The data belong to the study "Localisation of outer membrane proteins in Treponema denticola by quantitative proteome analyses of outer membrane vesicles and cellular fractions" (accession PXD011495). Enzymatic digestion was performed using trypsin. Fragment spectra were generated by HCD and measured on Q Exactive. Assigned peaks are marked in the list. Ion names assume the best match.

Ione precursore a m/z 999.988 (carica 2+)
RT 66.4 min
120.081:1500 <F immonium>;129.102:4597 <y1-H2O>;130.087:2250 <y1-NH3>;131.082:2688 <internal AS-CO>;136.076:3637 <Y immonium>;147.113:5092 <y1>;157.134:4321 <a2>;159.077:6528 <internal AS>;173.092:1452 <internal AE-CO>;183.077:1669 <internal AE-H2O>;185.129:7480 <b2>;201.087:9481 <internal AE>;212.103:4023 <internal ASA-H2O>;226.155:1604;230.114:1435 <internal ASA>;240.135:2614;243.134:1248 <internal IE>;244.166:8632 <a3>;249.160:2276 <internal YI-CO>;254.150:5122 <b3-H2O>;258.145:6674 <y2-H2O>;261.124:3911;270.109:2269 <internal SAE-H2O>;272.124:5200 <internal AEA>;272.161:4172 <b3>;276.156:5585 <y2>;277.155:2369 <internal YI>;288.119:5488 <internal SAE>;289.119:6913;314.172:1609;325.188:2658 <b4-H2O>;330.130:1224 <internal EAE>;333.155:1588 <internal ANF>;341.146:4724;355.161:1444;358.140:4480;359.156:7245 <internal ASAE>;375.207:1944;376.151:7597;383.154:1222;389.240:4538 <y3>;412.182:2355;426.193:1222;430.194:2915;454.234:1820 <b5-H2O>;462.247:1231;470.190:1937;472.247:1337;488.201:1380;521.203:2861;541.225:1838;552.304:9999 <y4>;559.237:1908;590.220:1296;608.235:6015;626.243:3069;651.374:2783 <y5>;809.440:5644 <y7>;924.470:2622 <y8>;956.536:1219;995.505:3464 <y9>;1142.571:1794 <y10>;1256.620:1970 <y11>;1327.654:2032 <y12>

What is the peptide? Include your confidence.
  IASAEAEANFADGTVYIEK (0.99)

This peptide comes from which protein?
biotin carboxylase (accC, Q73Q53), residues 183 to 201.